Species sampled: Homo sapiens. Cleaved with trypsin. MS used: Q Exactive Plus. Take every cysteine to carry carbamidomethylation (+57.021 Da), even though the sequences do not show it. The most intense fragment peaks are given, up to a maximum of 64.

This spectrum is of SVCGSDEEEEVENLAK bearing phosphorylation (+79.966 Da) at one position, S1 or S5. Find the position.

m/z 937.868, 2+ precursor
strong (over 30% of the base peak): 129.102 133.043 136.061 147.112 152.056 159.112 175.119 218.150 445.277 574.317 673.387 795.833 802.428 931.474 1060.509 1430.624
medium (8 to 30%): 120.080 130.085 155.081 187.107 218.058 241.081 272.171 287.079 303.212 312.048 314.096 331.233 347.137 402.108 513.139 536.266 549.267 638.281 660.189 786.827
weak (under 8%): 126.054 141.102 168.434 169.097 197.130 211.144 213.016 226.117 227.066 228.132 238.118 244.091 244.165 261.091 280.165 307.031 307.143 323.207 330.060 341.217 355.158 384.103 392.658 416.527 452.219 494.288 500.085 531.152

SVCGS[+79.9663]DEEEEVENLAK, with S5 as the site. Modification at S5 explains b_2 at 187.107 and b_3 at 347.137; modification at S1 does not.

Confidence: 99%
Peak annotations:
  133.043 immonium C(cam)
  159.112 a_2
  795.833 y_14-H3PO4(2+)
  1430.624 y_13-H3PO4
  574.317 y_5
  1060.509 y_9
  673.387 y_6
  218.150 y_2
  931.474 y_8
  445.277 y_4
  802.428 y_7
  129.102 y_1-H2O
  147.112 y_1
  347.137 b_3
  187.107 b_2
  331.233 y_3
  218.058 internal CG
  130.085 y_1-NH3
  169.097 b_2-H2O
  500.085 internal CGS[+79.9663]D
  228.132 internal NL
  244.091 internal EN